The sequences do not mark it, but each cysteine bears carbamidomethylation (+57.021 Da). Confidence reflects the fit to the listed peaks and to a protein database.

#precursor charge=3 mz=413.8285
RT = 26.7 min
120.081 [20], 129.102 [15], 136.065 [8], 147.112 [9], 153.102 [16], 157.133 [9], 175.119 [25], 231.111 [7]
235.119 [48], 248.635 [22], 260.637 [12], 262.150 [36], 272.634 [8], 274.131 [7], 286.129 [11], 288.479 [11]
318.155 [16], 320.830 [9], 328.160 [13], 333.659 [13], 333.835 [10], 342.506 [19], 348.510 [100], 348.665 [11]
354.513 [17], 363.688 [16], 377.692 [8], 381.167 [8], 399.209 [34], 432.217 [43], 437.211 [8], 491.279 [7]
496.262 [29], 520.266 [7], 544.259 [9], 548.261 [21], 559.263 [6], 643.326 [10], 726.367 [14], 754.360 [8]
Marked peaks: 120.081 = immonium F | 175.119 = y1 | 248.635 = y4²⁺ | 262.150 = y2 | 318.155 = b3-H3PO4 | 363.688 = y6-H3PO4²⁺ | 381.167 = precursor-H3PO4³⁺ | 399.209 = y3 | 432.217 = y7-H3PO4²⁺ | 496.262 = y4 | 643.326 = y5 | 726.367 = y6-H3PO4
Suggested sequence: T[Phospho]PHT[Phospho]FPHSR (prob. 99%)
Calculated mass: 1238.4635 Da; Precursor error: +0.1 ppm; Share of listed intensity explained: 39%; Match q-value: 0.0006; Protein: Pericentriolar material 1 protein (PCM1, Q15154); Neutral mass: 1238.464 Da; Residues the ladder does not order: T1-T4

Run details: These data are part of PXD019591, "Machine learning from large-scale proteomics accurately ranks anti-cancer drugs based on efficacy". Sample organism: Homo sapiens. Recorded for this sample: material: cancer cell line. The proteins had been digested by trypsin. The instrument in this experiment was Q Exactive Plus.